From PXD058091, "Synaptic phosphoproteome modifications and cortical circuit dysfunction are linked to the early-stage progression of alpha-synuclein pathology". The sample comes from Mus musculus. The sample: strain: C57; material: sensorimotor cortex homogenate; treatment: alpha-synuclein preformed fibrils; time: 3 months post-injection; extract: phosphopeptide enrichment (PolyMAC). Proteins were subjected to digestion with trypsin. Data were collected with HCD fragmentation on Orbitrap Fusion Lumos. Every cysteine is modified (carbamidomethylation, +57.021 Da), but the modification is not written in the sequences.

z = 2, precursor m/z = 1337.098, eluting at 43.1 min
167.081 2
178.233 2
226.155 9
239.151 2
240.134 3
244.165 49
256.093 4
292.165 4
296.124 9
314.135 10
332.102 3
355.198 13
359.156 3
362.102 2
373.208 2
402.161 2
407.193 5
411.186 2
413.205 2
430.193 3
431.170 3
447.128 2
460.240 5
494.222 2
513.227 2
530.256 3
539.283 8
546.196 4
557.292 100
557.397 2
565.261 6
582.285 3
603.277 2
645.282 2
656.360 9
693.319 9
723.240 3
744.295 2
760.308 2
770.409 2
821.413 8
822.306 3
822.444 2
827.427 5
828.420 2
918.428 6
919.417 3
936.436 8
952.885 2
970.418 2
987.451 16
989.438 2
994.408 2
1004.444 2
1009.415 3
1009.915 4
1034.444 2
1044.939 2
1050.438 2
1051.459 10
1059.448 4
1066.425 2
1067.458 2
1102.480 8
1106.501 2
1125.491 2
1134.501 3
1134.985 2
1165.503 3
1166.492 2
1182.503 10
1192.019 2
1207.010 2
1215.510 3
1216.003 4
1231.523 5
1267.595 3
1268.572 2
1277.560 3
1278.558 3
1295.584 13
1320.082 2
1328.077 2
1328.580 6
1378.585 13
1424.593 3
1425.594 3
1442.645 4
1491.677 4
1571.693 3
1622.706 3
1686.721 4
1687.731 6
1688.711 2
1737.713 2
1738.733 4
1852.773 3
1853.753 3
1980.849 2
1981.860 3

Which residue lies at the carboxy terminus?
It is lysine (K).

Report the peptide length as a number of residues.
23 residues.

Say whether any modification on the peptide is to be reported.
No modifications to list.

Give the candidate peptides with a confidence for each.
YKDSAQKDDMIFEDCGNVPSEPK
Certainty: firm
Runners-up: none

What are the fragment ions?
226.155,y2-H2O
244.165,y2
292.165,b2
296.124,internal PSE-H2O
314.135,internal PSE
332.102,internal CGN
355.198,y3-H2O
359.156,internal KDD
362.102,internal DDM
373.208,y3
402.161,internal DSAQ
407.193,b3
411.186,internal PSEP
413.205,internal VPSE
431.170,internal CGNV
447.128,internal DCGN
460.240,y4
494.222,b4
539.283,y5-H2O
557.292,y5
565.261,b5
656.360,y6
693.319,b6
770.409,y7
821.413,b7
827.427,y8
918.428,b8-H2O
919.417,b8-NH3
936.436,b8
970.418,y9-NH3
987.451,y9
1009.415,b17++
1009.915,b17++ 13C
1034.444,b9-NH3
1050.438,b18-NH3++
1051.459,b9
1102.480,y10
1125.491,y20-NH3++
1182.503,b10
1207.010,b21-NH3++
1215.510,b21++
1216.003,b21++ 13C
1231.523,y11
1267.595,a11
1277.560,b11-H2O
1278.558,b11-NH3
1295.584,b11
1328.077,p-H2O++
1328.580,p-NH3++
1378.585,y12
1442.645,b12
1491.677,y13
1571.693,b13
1622.706,y14
1686.721,b14
1687.731,b14 13C
1737.713,y15
1852.773,y16
1980.849,y17
1981.860,y17 13C

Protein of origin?
Sodium/potassium-transporting ATPase subunit beta-1 (Atp1b1, P14094), residues 112 to 134.

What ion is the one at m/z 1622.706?
That's y14 at m/z 1622.706, in other words the last 14 residues (MIFEDCGNVPSEPK), charge 1+.